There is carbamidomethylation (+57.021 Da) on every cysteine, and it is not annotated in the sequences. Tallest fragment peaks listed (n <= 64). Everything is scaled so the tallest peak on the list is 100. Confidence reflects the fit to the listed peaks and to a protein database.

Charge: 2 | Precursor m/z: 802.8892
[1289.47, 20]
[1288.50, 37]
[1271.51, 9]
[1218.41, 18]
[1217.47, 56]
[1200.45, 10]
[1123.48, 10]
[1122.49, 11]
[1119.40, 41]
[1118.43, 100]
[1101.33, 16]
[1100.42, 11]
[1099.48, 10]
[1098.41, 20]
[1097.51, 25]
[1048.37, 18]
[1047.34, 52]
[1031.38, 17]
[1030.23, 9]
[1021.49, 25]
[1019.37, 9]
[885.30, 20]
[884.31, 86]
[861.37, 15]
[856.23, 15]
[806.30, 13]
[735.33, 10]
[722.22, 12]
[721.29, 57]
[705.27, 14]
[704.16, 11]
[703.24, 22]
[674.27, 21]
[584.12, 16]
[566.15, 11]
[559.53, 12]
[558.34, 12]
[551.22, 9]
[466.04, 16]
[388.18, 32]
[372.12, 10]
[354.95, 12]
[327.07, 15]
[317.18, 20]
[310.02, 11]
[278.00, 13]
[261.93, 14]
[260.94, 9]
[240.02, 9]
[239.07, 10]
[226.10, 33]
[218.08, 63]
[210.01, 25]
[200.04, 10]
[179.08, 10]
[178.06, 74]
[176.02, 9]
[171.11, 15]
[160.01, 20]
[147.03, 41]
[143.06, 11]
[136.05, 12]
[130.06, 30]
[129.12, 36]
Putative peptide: [+27.9949]-DNPQTHYYAVAVAK, probability 0.80; alternatively something unlisted, probability 0.20
Peak labels: b9 at 1118.43, b7 or y8 at 884.31, y2 at 218.08, y7 or b6 at 721.29, b10 at 1217.47, b8 at 1047.34, y1 at 147.03, b9 M+1 at 1119.40, b11 at 1288.50, y1-H2O at 129.12, y4 at 388.18, y9 at 1021.49, b6-H2O at 703.24, y12^2 at 674.27, y3 at 317.18, b11 M+1 at 1289.47, b10 M+1 at 1218.41, b8 M+1 at 1048.37, b5 at 584.12, b9-NH3 at 1101.33, b4-NH3 at 466.04, a3 at 327.07, immonium Y at 136.05, b3 at 354.95, y6 at 558.34, b5-H2O at 566.15, b9-H2O at 1100.42, y10 at 1122.49, b10-NH3 at 1200.45, y2-H2O at 200.04, a8 at 1019.37, b11-NH3 at 1271.51

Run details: Proteins were proteolysed with trypsin. Fragmentation type: HCD. Fragment masses are of low resolution, good to about 0.5 m/z.